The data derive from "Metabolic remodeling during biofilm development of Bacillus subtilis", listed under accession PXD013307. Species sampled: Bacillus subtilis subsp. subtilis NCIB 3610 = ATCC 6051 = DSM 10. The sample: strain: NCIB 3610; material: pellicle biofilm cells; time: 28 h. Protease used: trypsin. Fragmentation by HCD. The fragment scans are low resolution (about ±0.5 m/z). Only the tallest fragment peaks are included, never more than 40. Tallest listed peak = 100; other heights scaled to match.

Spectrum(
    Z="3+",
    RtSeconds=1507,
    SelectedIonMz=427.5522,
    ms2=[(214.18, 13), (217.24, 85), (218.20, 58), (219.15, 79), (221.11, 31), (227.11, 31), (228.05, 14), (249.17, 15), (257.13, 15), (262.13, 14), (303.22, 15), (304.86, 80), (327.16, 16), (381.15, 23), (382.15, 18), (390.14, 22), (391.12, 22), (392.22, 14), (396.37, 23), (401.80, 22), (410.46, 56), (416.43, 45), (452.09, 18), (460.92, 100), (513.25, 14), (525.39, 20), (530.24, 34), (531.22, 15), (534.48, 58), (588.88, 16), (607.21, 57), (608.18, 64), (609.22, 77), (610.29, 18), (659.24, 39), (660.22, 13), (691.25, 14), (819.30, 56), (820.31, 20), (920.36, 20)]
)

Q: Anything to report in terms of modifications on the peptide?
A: Yes, carbamidomethylation on C5.

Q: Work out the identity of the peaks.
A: {"303.22": "y2", "530.24": "y4", "659.24": "y5", "819.30": "y6", "410.46": "y6++", "920.36": "y7", "460.92": "y7++", "534.48": "y8++", "214.18": "b2", "513.25": "y4-NH3", "525.39": "y8-H2O++", "531.22": "y4 13C", "660.22": "y5 13C", "820.31": "y6 13C"}

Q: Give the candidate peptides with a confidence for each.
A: NVFTC[Carbamidomethyl]ENIRK
Confidence: confident

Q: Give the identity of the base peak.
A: The ion y7++ gives the peak at m/z 460.92; it corresponds to the last 7 residues (TCENIRK), charge 2+.

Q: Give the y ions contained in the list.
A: y2, y4, y5, y6, y7 and y8.